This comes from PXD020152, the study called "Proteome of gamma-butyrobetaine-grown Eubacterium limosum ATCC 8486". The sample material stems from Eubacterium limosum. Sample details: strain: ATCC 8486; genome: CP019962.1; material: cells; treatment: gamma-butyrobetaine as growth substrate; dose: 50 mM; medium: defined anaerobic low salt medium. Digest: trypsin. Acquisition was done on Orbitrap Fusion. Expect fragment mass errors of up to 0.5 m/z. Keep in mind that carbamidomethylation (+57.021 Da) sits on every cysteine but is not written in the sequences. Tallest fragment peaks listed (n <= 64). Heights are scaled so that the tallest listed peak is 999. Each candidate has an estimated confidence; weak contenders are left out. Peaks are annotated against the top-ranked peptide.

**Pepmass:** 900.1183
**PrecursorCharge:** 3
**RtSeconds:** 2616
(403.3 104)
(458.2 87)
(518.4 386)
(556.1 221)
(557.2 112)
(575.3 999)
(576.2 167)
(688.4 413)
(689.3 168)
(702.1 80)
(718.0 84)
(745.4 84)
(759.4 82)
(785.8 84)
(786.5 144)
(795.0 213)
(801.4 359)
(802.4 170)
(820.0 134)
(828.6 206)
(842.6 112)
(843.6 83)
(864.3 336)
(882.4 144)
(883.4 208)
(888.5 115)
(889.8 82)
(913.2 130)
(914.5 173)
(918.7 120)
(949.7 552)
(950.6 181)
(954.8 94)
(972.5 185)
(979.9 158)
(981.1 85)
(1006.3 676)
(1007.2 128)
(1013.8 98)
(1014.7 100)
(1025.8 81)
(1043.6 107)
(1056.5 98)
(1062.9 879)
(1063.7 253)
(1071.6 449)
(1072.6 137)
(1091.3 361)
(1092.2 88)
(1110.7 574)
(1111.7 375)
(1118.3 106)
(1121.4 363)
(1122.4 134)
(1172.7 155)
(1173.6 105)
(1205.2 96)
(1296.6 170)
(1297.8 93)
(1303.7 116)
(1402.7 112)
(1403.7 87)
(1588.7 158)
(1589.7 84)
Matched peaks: y3 at 403.3, y4 at 518.4, y5 at 575.3, y6 at 688.4, y7 at 801.4, y8 at 914.5, y9 at 1013.8, y10 at 1110.7, y10^2+ at 556.1, y12 at 1296.6, y15^2+ at 828.6, y16^2+ at 864.3, y19^2+ at 1014.7, y20^2+ at 1071.6, y21^2+ at 1121.4, b4 at 458.2, b9 at 972.5, b10 at 1043.6, b12 at 1303.7, b13 at 1402.7, b13^2+ at 702.1, b14^2+ at 759.4, b15 at 1588.7, b15^2+ at 795.0, b18^2+ at 949.7, b19^2+ at 1006.3, b20^2+ at 1062.9, b21^2+ at 1091.3, b23^2+ at 1205.2, y5 isotope at 576.2, y6 isotope at 689.3, y10 isotope at 1111.7, y12 isotope at 1297.8, b13 isotope at 1403.7, b15 isotope at 1589.7
Leading candidate: DNDIVNMGLAEMVDAPVILIGDIDR - secure
Modified residues: none | Elemental formula: C115H192N30O40S2 | Calculated mass: 2697.3354 Da | Precursor mass error: -0.8 ppm | Share of listed intensity explained: 73% | Measured neutral mass: 2697.333 Da | Residues whose order the peaks leave open: D1-I4, M7-L9, E11-M12, D24-R25